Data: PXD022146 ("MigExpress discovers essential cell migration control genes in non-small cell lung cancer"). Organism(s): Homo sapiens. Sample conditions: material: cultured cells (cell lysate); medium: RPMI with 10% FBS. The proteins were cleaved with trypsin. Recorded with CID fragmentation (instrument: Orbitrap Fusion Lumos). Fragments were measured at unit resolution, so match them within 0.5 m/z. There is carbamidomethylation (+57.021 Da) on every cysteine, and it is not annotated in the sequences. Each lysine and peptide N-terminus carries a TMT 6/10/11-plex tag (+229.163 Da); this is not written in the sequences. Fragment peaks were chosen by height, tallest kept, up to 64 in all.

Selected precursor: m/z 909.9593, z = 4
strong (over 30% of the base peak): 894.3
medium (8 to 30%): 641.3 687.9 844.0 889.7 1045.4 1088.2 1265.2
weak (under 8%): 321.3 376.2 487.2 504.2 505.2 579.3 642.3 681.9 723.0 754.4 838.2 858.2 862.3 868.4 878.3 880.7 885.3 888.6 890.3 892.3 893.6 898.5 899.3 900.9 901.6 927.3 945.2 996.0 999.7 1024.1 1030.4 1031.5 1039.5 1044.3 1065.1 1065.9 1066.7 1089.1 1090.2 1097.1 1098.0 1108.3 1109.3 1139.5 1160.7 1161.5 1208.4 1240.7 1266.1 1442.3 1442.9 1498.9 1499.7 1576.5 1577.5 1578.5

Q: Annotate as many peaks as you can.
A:
321.3	y3^2+
376.2	y1
487.2	y2-17
504.2	y2
505.2	y2 M+1
641.3	y3
642.3	y3 M+1
687.9	y15^3+
723.0	y11^2+
754.4	y4
844.0	y19^3+
868.4	y5
945.2	b6
996.0	b13^2+
1045.4	b24^3+
1097.1	b15^2+
1108.3	b7
1109.3	b7 M+1
1139.5	y8-18
1265.2	y19^2+
1498.9	b23^2+
1576.5	b11

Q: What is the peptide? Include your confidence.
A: GM[Oxidation]FYNSYPQQDGKSDGTETSTNLHQK
Estimated probability: 0.99
Also possible: nothing close

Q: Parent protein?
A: Prolyl endopeptidase (PREP, P48147), residues 184 to 209.

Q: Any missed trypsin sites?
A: It contains 1, located after K13.

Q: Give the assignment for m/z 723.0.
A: That peak, m/z 723.0, is y11^2+: the last 11 residues (GTETSTNLHQK), charge 2+.

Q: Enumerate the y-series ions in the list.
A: y1, y2, y3, y4, y5, y11, y15 and y19.